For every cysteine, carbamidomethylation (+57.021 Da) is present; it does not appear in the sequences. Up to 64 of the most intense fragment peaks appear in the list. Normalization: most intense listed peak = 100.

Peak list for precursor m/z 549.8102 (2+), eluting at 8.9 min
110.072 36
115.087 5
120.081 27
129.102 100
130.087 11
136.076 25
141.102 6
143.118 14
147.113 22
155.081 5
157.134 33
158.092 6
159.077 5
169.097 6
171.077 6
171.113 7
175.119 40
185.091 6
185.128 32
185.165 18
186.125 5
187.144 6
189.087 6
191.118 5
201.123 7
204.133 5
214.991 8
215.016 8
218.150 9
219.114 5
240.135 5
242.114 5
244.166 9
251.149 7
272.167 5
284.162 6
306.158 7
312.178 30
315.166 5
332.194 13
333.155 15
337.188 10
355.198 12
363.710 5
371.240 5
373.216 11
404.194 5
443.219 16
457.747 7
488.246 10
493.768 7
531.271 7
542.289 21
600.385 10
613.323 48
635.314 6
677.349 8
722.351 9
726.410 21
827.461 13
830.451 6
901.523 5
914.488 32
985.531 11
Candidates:
- LASTIAVHMR: high
PTMs: none
Molecular formula: C47H83N15O13S
Theoretical neutral mass: 1097.6015 Da
Error: +3.9 ppm
Backbone bonds with an ion: 9 of 9
Protein match: Large ribosomal subunit protein uL13c (LOC100835720, I1HRK1)
Order not shown by the fragments: none
Peak labels:
110.072 36 Imm-H
115.087 5 ?
120.081 27 ?
129.102 100 ?
130.087 11 ?
136.076 25 ?
141.102 6 ?
143.118 14 int AV-CO
147.113 22 ?
155.081 5 ?
157.134 33 a2
158.092 6 y1-NH3
159.077 5 int AS
169.097 6 ?
171.077 6 int ST-H2O
171.113 7 int AV
175.119 40 y1
185.091 6 ?
185.128 32 b2
185.165 18 ?
186.125 5 ?
187.144 6 ?
189.087 6 int ST
191.118 5 ?
201.123 7 ?
204.133 5 ?
214.991 8 ?
215.016 8 ?
218.150 9 ?
219.114 5 ?
240.135 5 ?
242.114 5 ?
244.166 9 a3
251.149 7 ?
272.167 5 ?
284.162 6 ?
306.158 7 y2
312.178 30 ?
315.166 5 ?
332.194 13 ?
333.155 15 ?
337.188 10 ?
355.198 12 b4-H2O
363.710 5 y6++
371.240 5 ?
373.216 11 ?
404.194 5 ?
443.219 16 y3
457.747 7 y8++
488.246 10 ?
493.768 7 ?
531.271 7 ?
542.289 21 y4
600.385 10 ?
613.323 48 y5
635.314 6 ?
677.349 8 ?
722.351 9 ?
726.410 21 y6
827.461 13 y7
830.451 6 ?
901.523 5 ?
914.488 32 y8
985.531 11 y9

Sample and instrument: Origin (species): Brachypodium distachyon. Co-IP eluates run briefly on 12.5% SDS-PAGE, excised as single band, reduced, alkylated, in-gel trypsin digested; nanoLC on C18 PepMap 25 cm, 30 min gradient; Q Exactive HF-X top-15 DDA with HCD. Experimental condition: material: leaf; health: healthy; extract: co-immunoprecipitation eluate, in-gel trypsin digest. Digest: trypsin. Frag. method: HCD.